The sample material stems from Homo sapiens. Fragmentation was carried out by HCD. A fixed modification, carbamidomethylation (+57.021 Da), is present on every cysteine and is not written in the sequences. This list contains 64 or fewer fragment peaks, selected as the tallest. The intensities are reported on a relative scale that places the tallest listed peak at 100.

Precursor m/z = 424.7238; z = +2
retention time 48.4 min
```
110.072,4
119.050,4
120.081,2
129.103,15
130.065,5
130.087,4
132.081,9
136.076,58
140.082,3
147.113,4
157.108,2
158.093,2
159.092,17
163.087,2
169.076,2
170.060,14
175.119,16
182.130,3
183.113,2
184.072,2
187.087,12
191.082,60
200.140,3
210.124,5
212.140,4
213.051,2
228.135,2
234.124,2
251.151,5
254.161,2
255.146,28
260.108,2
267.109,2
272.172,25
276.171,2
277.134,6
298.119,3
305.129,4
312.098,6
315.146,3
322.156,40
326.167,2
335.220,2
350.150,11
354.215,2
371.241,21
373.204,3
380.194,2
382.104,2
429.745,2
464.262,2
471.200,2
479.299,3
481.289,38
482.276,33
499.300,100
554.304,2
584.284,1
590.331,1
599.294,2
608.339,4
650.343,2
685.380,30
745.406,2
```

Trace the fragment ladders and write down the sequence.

The precursor m/z of 424.7238 at charge 2+ translates to a neutral mass of 847.433 Da.

Reading the y ions from the C-terminus, with water plus a proton (19.018) as the start:
y1 175.119: +156.101 = R
y2 272.172: +97.053 = P
y3 371.241: +99.069 = V
y4 499.300: +128.059 = Q
y5 685.380: +186.080 = W
Remaining mass between the last y ion and MH+: 163.06 = Y

The matched sequence, YWQVPR, has a theoretical mass of 847.434 Da.

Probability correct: 99%
Peak assignments: 136.076 -> immonium Y, 157.108 -> y1-H2O, 158.093 -> y1-NH3, 159.092 -> immonium W, 175.119 -> y1, 200.140 -> internal QV-CO, 228.135 -> internal QV, 254.161 -> y2-H2O, 255.146 -> y2-NH3, 272.172 -> y2, 315.146 -> internal WQ, 322.156 -> a2, 350.150 -> b2, 354.215 -> y3-NH3, 371.241 -> y3, 481.289 -> y4-H2O, 482.276 -> y4-NH3, 499.300 -> y4, 685.380 -> y5